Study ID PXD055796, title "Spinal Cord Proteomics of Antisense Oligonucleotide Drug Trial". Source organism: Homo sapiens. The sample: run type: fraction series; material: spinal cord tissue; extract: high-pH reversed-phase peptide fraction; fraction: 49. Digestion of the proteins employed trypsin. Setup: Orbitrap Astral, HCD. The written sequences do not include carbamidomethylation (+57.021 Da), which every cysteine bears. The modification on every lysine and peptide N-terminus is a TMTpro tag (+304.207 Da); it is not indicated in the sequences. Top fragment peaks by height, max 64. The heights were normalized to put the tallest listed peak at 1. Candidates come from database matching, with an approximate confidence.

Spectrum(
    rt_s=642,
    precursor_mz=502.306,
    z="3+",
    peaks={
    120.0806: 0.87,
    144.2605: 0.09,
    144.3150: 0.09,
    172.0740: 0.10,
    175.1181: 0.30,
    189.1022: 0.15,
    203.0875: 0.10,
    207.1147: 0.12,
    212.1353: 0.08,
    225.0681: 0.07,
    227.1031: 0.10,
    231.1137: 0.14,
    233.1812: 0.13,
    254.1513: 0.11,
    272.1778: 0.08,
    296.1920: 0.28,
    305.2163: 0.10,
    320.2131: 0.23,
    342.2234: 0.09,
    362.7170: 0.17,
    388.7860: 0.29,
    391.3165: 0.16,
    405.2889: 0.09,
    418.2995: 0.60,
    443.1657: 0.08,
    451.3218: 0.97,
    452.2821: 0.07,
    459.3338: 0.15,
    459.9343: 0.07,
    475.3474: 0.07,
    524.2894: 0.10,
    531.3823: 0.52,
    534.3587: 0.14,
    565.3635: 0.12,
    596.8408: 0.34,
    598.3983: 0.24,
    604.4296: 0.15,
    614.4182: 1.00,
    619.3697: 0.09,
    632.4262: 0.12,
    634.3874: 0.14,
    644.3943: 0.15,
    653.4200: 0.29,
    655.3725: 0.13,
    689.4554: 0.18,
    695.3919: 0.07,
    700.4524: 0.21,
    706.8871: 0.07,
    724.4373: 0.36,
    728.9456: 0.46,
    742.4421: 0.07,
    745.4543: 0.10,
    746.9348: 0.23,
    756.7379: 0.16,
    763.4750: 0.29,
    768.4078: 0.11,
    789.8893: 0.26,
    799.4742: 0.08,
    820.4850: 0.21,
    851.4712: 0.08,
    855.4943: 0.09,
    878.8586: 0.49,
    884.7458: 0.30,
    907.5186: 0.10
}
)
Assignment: LLTMGSFK (prob. 99%)
Cleavages seen: 7 of 7
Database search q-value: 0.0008
Species: Homo sapiens
Stretches of unproven order: none
Identified fragments: 451.3218 (y1), 598.3983 (y2), 742.4421 (y4), 418.2995 (b1), 531.3823 (b2), 632.4262 (b3), 763.4750 (b4), 820.4850 (b5), 907.5186 (b6), 724.4373 (y4-H2O), 362.7170 (y4-H2O^2), 614.4182 (b3-H2O), 745.4543 (b4-H2O), 604.4296 (a3), 120.0806 (immonium F), 305.2163 (tag ion)